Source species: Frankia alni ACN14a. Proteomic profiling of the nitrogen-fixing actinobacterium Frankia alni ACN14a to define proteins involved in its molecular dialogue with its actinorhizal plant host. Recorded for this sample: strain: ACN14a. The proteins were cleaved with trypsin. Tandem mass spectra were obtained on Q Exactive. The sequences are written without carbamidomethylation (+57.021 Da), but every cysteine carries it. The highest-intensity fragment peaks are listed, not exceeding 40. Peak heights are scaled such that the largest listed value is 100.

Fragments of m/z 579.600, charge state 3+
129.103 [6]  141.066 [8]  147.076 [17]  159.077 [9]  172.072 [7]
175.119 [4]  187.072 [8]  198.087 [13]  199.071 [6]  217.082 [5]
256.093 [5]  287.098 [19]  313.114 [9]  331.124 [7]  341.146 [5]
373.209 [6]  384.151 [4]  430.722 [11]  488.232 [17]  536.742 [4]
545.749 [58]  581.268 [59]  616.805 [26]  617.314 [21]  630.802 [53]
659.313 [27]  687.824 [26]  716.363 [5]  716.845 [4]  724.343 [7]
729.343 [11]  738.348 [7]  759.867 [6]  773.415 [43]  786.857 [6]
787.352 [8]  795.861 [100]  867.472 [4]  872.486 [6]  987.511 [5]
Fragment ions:
m/z 141.066: internal GT-H2O
m/z 147.076: y2
m/z 159.077: internal GT
m/z 187.072: internal DA
m/z 199.071: internal TD-H2O
m/z 217.082: internal TD
m/z 331.124: internal GGTD
m/z 373.209: b6 2+
m/z 430.722: b7 2+
m/z 488.232: b8 2+
m/z 536.742: b9-H2O 2+
m/z 545.749: b9 2+
m/z 581.268: b10 2+
m/z 630.802: b11 2+
m/z 659.313: b12 2+
m/z 687.824: b13 2+
m/z 729.343: b14-H2O 2+
m/z 738.348: b14 2+
m/z 786.857: b15-H2O 2+
m/z 787.352: b15-NH3 2+
m/z 795.861: b15 2+
Peptide: RFGLRDDDDAVGGTDAG
Confidence in the match: 99%
Lower-ranked matches: -
Share of listed intensity explained: 69%; Backbone bonds with an ion: 10 of 16; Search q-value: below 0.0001; Source protein: Pyruvate dehydrogenase E1 component (aceE, Q0RFQ0); Residues: 910-926; Taxon: Frankia alni; Neutral mass: 1735.778 Da